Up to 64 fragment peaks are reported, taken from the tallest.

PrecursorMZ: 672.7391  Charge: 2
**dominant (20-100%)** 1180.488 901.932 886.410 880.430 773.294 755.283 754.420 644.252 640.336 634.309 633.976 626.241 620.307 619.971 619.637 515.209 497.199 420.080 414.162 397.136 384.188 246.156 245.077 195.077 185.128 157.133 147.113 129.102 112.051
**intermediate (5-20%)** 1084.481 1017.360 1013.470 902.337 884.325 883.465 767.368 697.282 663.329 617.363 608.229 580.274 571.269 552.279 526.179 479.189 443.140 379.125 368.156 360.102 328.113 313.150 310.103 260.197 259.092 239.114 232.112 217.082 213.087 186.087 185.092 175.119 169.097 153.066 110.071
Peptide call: [Gln->pyro-Glu]-QTDDEEETHEE (confidence 99%)
Elemental formula: C52H73N13O29; Calculated monoisotopic mass: 1343.4637 Da; Share of listed intensity explained: 34%; Species: Mus musculus; Measured neutral mass: 1343.464 Da
Annotated peaks: H immonium (110.071), a2 (185.092), b2-H2O (195.077), b2 (213.087), y2-H2O (259.092), b3-H2O (310.103), b3 (328.113), int DDE (360.102), int ETH (368.156), y3 (414.162), b4 (443.140), y4-H2O (497.199), y4 (515.209), b9-NH3++ (526.179), y5-H2O (626.241), y5 (644.252), y6-H2O (755.283), y6 (773.294), y7-H2O (884.325), y7 (902.337), y8 (1017.360)

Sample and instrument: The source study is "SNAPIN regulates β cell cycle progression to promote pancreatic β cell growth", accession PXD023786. Sample organism: Mus musculus. Protease used: trypsin. Spectra from Orbitrap Fusion Lumos, fragmentation method HCD.